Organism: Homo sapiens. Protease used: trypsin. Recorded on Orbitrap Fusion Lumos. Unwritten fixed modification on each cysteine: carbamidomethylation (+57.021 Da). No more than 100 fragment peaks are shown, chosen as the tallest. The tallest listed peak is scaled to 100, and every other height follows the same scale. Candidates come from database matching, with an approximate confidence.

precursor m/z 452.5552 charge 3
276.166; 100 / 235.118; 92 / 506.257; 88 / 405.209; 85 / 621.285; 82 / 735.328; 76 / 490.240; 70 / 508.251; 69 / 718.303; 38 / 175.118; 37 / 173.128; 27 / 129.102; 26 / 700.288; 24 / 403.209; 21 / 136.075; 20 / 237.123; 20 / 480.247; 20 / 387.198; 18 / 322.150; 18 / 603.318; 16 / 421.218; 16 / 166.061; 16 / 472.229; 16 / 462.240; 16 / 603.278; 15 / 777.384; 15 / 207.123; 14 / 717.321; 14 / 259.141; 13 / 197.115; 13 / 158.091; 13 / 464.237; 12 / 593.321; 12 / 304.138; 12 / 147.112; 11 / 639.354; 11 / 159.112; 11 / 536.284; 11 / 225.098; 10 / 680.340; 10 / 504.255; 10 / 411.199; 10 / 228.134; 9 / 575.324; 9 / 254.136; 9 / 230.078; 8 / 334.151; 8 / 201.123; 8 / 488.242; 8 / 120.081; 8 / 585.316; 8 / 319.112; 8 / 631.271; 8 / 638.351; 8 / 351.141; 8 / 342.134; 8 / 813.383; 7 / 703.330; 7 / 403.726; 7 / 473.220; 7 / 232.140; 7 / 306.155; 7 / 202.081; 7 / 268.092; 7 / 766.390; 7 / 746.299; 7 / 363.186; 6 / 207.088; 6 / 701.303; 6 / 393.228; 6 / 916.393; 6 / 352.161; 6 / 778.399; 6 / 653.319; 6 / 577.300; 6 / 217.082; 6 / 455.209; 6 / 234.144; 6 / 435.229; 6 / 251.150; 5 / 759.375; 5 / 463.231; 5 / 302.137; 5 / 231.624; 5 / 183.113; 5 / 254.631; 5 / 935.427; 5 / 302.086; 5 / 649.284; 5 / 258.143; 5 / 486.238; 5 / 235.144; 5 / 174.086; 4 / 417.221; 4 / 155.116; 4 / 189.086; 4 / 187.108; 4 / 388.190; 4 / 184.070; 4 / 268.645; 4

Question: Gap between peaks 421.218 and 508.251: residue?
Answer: The gap amounts to 87.033; the matching residue is serine (S) at residue mass 87.032.

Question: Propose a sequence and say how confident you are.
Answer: PHSVSLNDTETR
Certainty: 99%
Runners-up: none

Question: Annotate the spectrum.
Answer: y1-NH3 at 158.09, int. SV-CO at 159.11, int. SL-CO at 173.13, y1 at 175.12, int. SL-H2O at 183.11, int. SV at 187.11, int. DT-CO at 189.09, int. SL at 201.12, int. ND-CO at 202.08, int. HS-H2O at 207.09, a2 at 207.12, int. DT at 217.08, int. HS at 225.10, int. LN at 228.13, int. ND at 230.08, b2 at 235.12, b5^2 at 254.63, y2-NH3 at 259.14, y2 at 276.17, y5-H2O^2 at 302.14, b3-H2O at 304.14, b3 at 322.15, y3-H2O at 387.20, b4-H2O at 403.21, y3 at 405.21, int. HSVS at 411.20, b4 at 421.22, y4-H2O at 488.24, b5-H2O at 490.24, y4 at 506.26, b5 at 508.25, y5-H2O at 603.28, b6-H2O at 603.32, y5 at 621.29, y6-H2O at 717.32, y6-NH3 at 718.30, y6 at 735.33

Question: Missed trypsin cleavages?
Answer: Zero missed sites.

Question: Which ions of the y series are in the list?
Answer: y1, y2, y3, y4, y5 and y6.